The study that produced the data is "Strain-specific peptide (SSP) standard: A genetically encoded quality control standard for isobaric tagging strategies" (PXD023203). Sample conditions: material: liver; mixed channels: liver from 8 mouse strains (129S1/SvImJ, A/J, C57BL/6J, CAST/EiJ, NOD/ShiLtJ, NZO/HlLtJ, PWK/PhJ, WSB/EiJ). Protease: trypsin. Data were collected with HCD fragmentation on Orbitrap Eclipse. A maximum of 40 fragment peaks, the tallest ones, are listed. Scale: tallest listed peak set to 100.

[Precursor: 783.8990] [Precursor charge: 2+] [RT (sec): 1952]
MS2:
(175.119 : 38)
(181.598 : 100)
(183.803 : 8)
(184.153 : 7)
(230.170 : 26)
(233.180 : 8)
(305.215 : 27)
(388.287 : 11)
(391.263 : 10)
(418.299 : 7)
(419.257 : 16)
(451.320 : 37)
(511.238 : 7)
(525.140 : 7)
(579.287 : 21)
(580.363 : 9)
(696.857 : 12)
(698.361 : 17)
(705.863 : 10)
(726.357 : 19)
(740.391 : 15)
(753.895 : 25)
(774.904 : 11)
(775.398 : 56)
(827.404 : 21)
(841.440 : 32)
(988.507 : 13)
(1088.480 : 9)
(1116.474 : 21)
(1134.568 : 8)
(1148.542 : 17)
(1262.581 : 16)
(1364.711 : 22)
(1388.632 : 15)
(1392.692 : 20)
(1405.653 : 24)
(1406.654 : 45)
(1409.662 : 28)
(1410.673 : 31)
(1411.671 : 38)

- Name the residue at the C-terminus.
  K, lysine.

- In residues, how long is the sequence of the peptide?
  7 residues in total.

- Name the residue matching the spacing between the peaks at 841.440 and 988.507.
  The spacing of 147.067 matches phenylalanine (F), whose residue mass is 147.068.

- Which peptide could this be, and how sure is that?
  1. (tmtpro)-NC(cam)FTC(cam)EK(tmtpro): high, 99%

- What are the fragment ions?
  {"305.215": "whole tag", "391.263": "a_1", "419.257": "b_1", "451.320": "y_1", "579.287": "b_2", "580.363": "y_2", "698.361": "a_3", "726.357": "b_3", "740.391": "y_3", "827.404": "b_4", "841.440": "y_4", "988.507": "y_5", "1088.480": "a_6", "1116.474": "b_6", "1148.542": "y_6"}

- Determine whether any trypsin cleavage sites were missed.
  There are none.

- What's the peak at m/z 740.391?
  The identity of the m/z 740.391 peak is y_3: the last 3 residues (CEK), charge 1+.

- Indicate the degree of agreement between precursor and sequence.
  theoretical_mz=783.8986; error=+0.5 ppm.